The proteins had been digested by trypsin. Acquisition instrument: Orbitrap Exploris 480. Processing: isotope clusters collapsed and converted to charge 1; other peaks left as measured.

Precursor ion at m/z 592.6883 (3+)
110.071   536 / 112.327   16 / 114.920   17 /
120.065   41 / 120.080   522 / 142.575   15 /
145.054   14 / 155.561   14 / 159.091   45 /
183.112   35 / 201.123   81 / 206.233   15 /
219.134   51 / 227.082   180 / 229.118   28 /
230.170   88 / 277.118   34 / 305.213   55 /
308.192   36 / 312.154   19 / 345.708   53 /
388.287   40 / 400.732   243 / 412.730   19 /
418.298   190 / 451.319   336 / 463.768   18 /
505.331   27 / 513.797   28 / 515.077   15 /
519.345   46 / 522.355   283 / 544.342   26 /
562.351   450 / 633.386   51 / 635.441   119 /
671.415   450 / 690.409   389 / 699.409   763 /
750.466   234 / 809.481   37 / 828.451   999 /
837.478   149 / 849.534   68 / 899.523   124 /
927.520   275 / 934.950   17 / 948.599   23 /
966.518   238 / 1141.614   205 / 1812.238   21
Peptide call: (tmtpro)-LSGHEVVDLAK(tmtpro)
Estimated probability: 99%
Modifications: a TMTpro tag on the N-terminus and a TMTpro tag on K11; Chemical formula: C67[13C]14H136N16[15N]4O23; Mass error: -0.4 ppm; Precursor neutral mass: 1775.043 Da
Explained peaks: 110.071: imm(H); 201.123: EV-CO internal; 229.118: EV internal; 305.213: cleaved tag; 418.298: b1; 451.319: y1; 505.331: b2; 513.797: b7^2; 522.355: y2; 544.342: b3-H2O; 562.351: b3; 635.441: y3; 671.415: a4; 699.409: b4; 750.466: y4; 828.451: b5; 849.534: y5; 899.523: a6; 927.520: b6; 948.599: y6; 1141.614: b8